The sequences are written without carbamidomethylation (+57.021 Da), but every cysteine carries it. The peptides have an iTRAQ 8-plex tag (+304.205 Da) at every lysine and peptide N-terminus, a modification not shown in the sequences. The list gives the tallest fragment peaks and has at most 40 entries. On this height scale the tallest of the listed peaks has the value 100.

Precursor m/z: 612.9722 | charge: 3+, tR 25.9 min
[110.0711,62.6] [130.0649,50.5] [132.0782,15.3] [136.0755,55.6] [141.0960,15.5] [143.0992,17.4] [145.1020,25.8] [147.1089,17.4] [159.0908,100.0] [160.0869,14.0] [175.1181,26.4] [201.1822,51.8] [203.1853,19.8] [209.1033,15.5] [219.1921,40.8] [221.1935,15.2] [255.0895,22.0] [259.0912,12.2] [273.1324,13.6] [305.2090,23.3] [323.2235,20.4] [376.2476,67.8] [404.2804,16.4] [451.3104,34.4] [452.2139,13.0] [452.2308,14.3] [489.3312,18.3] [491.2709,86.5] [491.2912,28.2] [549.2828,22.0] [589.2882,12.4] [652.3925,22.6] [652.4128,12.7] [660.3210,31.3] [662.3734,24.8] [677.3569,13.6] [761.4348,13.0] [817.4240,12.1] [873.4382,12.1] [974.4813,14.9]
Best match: ADWWTNVAHYNR, probability 0.99
Mods: only the fixed ones
Calculated monoisotopic mass: 1835.9010 Da
Matched intensity: 46%
Cleavages seen: 9 of 11
Protein: MPN domain-containing protein (Ahy_A07g037399, A0A445CIN5)
Protein positions: 764-775
Protein's organism: Arachis hypogaea
Measured neutral mass: 1835.895 Da
Matched peaks: 110.0711 = immonium H, 136.0755 = immonium Y, 159.0908 = immonium W, 175.1181 = y1, 209.1033 = AH internal, 376.2476 = b1, 452.2308 = y3, 491.2709 = b2, 589.2882 = y4, 660.3210 = y5, 677.3569 = b3, 873.4382 = y7, 974.4813 = y8

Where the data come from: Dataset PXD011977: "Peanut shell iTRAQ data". The sample was taken from Arachis hypogaea. Proteomic identification and quantitation of peanut shells under different treatment conditions. Samples were iTRAQ-labelled, pooled into two multiplexed sets, and each set was separated into high-pH reversed-phase fractions analysed by LC-MS/MS. Experimental condition: run type: fraction series; material: shell; extract: high-pH reversed-phase peptide fraction; itraq channels: mixed treatment conditions. The proteins had been digested by trypsin. The experiment used TripleTOF 5600 as its mass spectrometer.